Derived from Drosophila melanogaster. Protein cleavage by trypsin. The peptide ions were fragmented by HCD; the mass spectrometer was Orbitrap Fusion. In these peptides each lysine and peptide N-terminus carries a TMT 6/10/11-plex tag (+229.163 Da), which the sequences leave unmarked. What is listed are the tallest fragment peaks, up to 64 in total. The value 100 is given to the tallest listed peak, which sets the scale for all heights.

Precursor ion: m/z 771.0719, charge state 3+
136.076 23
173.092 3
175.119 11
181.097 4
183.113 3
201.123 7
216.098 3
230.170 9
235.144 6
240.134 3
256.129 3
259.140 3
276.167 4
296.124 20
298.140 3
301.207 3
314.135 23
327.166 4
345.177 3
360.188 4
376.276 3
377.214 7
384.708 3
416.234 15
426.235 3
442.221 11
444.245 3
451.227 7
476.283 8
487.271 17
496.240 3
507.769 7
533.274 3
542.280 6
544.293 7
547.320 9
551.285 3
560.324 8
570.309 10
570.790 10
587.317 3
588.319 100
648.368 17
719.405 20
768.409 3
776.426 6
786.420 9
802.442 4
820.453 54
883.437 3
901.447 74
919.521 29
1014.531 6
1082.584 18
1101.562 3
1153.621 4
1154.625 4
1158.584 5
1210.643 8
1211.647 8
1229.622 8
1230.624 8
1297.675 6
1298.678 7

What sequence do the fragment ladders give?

The precursor at m/z 771.0719, charge 3+, has a neutral mass of 2310.194 Da.

In the y series, reading runs from the C-terminus and begins at water plus a proton (19.018):
y1 175.119: +156.101 = R
y2 276.167: +101.048 = T
y3 377.214: +101.047 = T
y4 476.283: +99.069 = V
y5 547.320: +71.037 = A
y6 648.368: +101.048 = T
y7 719.405: +71.037 = A
y8 820.453: +101.048 = T
y9 919.521: +99.068 = V
y10 1082.584: +163.063 = Y
y11 1153.621: +71.037 = A
y12 1210.643: +57.022 = G
y13 1297.675: +87.032 = S
From the end of the y ladder to the whole peptide (MH+): 1013.53 = an unresolved gap

b ladder, starting at 1.007 for a proton, read from the N-terminus:
b1 301.207: +300.200 = A with the terminal +229.16
b2 416.234: +115.027 = D
b3 487.271: +71.037 = A
b4 588.319: +101.048 = T
b6 786.420: +198.101 = a gap that fits P + T (order open)
b7 901.447: +115.027 = D
b8 1014.531: +113.084 = L/I
b9 1101.562: +87.031 = S
b10 1158.584: +57.022 = G
b11 1229.622: +71.038 = A

Partial sequence: ADAT<gap 198.101>DLSGAYVTATAVTTR. Any L could be I.

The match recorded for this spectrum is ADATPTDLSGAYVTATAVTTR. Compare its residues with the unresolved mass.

198.101: PT, 198.100 by calculation
Total: 2310.191 Da calculated, 2310.194 Da from the precursor.

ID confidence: 0.99
Fragment matches: 588.32: b4, 901.45: b7, 820.45: y8, 919.52: y9, 136.08: imm(Y), 314.14: int PTD, 719.41: y7, 296.12: int PTD-18, 1082.58: y10, 487.27: b3, 648.37: y6, 416.23: b2, 175.12: y1, 570.31: b4-18, 547.32: y5, 786.42: b6, 230.17: whole tag, 1211.65: y12 M+1, 1210.64: y12, 1230.62: b11 M+1, 560.32: a4, 1229.62: b11, 476.28: y4, 201.12: int LS, 1298.68: y13 M+1, 377.21: y3, 1014.53: b8, 1297.68: y13, 1158.58: b10, 360.19: y3-17, 802.44: y8-18, 1154.63: y11 M+1, 276.17: y2, 1153.62: y11, 301.21: b1, 259.14: y2-17, 883.44: b7-18, 216.10: int SGA, 1101.56: b9, 173.09: int AT, 768.41: b6-18, 183.11: int LS-18, 345.18: int TATA